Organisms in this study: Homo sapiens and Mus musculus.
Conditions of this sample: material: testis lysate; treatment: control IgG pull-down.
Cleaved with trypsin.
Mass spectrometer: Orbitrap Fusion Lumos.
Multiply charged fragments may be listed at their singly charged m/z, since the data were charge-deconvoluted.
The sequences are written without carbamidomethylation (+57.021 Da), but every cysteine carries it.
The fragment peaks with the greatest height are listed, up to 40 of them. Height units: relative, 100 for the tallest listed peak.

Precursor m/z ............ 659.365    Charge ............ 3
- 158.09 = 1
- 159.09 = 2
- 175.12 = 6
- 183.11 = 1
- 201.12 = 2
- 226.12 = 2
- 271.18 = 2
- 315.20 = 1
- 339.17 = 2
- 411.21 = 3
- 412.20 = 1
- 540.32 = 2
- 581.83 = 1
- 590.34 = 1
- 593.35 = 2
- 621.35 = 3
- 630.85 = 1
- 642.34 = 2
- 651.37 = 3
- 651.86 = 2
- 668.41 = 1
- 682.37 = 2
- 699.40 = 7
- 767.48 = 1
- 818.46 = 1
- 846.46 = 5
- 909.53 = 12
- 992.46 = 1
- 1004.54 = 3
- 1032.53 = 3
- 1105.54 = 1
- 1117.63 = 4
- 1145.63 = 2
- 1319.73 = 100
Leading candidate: EVQLQQSGPELVKPGAS[-18.0106]VK
Conf.: outside chance
Measured neutral mass: 1975.073 Da
Peaks accounted for:
y3: 315.20
y6: 540.32
y7: 668.41
y8: 767.48
b3-18: 339.17
a2: 201.12